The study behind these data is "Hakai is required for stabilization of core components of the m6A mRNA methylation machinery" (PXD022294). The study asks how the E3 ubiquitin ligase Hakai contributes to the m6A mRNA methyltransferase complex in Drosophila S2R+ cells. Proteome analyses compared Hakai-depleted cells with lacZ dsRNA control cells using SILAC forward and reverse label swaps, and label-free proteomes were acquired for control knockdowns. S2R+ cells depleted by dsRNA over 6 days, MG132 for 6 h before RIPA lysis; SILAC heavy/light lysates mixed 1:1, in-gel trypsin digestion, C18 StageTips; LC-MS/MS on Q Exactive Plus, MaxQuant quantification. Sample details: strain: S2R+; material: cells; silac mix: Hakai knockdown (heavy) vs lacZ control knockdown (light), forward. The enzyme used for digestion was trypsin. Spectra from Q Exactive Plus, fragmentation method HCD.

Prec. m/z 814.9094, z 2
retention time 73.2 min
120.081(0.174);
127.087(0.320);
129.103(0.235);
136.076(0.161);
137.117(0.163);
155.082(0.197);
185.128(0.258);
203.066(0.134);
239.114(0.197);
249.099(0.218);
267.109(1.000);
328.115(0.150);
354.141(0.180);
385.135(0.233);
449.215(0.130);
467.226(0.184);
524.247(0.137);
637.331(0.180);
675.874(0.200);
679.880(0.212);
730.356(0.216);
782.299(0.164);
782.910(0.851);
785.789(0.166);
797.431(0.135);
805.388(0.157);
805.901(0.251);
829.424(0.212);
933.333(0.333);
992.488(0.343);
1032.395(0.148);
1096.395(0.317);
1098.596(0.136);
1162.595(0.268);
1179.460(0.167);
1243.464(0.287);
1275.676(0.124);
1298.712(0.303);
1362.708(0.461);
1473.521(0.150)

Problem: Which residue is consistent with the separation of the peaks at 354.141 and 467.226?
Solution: Subtraction gives 113.085, which matches the residue mass of leucine or isoleucine (L/I) (113.084).

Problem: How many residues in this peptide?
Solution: Residues: 14.

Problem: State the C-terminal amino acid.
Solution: Arginine, written R.

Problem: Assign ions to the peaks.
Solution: b2 at 267.109, p-64^2+ at 782.910, y12 at 1362.708, y8 at 992.488, y12-64 at 1298.712, y10 at 1162.595, y1 at 185.128, p-18^2+ at 805.901, b2-18 at 249.099, y6 at 730.356, y7 at 829.424, a2 at 239.114, b4 at 467.226, b3 at 354.141, b6 at 637.331, immonium Y at 136.076, b5 at 524.247, y10-64 at 1098.596, b4-18 at 449.215, y11 at 1275.676

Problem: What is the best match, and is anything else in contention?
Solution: HESLGLYVANVM[+15.9949]NR[+10.0083] - very high